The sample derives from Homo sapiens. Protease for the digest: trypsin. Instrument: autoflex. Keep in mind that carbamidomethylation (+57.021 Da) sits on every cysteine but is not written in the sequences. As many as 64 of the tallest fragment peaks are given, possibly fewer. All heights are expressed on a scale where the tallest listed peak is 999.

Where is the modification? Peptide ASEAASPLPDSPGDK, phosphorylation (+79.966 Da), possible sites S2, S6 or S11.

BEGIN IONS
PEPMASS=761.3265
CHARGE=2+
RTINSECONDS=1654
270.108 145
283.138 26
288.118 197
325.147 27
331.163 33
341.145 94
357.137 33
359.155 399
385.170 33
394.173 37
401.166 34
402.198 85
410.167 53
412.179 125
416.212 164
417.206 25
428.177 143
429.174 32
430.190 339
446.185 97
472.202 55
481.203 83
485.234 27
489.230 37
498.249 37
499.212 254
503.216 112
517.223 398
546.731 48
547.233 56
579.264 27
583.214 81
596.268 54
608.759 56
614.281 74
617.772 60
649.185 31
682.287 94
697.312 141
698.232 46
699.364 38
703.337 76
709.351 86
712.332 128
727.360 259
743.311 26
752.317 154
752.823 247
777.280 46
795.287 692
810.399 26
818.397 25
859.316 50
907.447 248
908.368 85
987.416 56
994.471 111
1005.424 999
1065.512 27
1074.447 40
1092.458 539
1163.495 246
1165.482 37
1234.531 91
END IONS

It is S11, and not S6, that fits b6 at 517.223, y7 at 795.287 and y9 at 1005.424. On the basis of y7 at 795.287, y9 at 1005.424 and y10 at 1092.458, the site that fits is S11, not S2. The modified site is S11, giving ASEAASPLPDS[Phospho]PGDK.

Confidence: 0.99
Ions assigned: [(270.108, "b3-H2O"), (288.118, "b3"), (341.145, "b4-H2O"), (359.155, "b4"), (402.198, "a5"), (412.179, "b5-H2O"), (416.212, "y4"), (430.190, "b5"), (485.234, "y5-H3PO4"), (489.230, "a6"), (499.212, "b6-H2O"), (503.216, "y9^2"), (517.223, "b6"), (546.731, "y10^2"), (547.233, "y10^2 13C"), (583.214, "y5"), (596.268, "b7-H2O"), (608.759, "y12-H2O^2"), (614.281, "b7"), (617.772, "y12^2"), (649.185, "internal PDS[Phospho]PGD"), (682.287, "y13^2"), (697.312, "y7-H3PO4"), (698.232, "y6"), (699.364, "a8"), (709.351, "b8-H2O"), (712.332, "p-H3PO4^2"), (727.360, "b8"), (752.317, "p-H2O^2"), (752.823, "p-H2O^2 13C"), (777.280, "y7-H2O"), (795.287, "y7"), (810.399, "y8-H3PO4"), (907.447, "y9-H3PO4"), (908.368, "y8"), (987.416, "y9-H2O"), (994.471, "y10-H3PO4"), (1005.424, "y9"), (1065.512, "y11-H3PO4"), (1074.447, "y10-H2O"), (1092.458, "y10"), (1163.495, "y11"), (1234.531, "y12")]